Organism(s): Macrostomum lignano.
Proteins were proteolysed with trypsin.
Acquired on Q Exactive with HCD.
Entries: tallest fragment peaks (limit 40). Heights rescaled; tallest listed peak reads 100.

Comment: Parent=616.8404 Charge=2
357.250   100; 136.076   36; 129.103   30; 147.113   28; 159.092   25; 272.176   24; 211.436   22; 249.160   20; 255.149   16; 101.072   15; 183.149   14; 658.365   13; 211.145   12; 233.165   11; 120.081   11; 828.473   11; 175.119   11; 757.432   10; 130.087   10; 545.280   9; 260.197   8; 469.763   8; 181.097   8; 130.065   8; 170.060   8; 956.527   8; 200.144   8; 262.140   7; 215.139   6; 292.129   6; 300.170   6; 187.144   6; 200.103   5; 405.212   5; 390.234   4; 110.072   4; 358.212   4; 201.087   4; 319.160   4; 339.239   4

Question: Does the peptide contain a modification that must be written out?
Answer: No, none.

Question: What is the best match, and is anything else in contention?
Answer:
  LYQAVLNQQR: near certain, 99%

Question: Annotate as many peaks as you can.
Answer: {"101.072": "immonium Q", "136.076": "immonium Y", "175.119": "y1", "249.160": "a2", "405.212": "b3", "545.280": "y4", "658.365": "y5", "757.432": "y6", "828.473": "y7", "956.527": "y8"}